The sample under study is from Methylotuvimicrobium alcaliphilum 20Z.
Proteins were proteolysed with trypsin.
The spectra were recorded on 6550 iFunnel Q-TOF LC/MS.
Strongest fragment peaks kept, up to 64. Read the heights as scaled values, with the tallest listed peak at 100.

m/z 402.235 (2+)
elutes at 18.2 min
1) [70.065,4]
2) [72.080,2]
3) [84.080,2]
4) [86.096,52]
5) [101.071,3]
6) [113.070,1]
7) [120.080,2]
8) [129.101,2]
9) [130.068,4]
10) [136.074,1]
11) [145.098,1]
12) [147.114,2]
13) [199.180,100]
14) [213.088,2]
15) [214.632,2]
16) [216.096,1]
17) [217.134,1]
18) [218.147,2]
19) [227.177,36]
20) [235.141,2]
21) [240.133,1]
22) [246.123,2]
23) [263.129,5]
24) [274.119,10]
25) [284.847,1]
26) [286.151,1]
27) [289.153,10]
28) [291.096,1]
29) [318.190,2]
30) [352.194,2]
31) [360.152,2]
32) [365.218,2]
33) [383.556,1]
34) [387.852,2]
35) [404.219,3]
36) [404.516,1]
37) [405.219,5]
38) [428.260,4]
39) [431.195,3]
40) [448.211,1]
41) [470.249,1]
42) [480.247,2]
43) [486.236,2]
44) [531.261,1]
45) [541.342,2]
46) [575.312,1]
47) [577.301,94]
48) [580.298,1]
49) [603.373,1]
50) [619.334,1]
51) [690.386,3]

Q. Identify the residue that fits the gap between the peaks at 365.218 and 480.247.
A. For a gap of 115.029, the match is aspartate (D), with residue mass 115.027.

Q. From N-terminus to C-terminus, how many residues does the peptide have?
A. The peptide is 7 residues long.

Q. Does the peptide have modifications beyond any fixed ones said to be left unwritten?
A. Negative.

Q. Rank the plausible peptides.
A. IIPDFAK [0.99]

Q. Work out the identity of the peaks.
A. {"70.065": "imm. P", "84.080": "imm. K-17", "86.096": "imm. L/I", "120.080": "imm. F", "147.114": "y1", "199.180": "a2", "213.088": "int. PD", "227.177": "b2", "289.153": "y5(2+)", "365.218": "y3", "431.195": "int. PDFA", "480.247": "y4", "577.301": "y5", "690.386": "y6"}

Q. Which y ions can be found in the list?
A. y1, y3, y4, y5 and y6.

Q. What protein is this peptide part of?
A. Ribulose-phosphate 3-epimerase (ppe, G4T1A4), residues 77 to 83.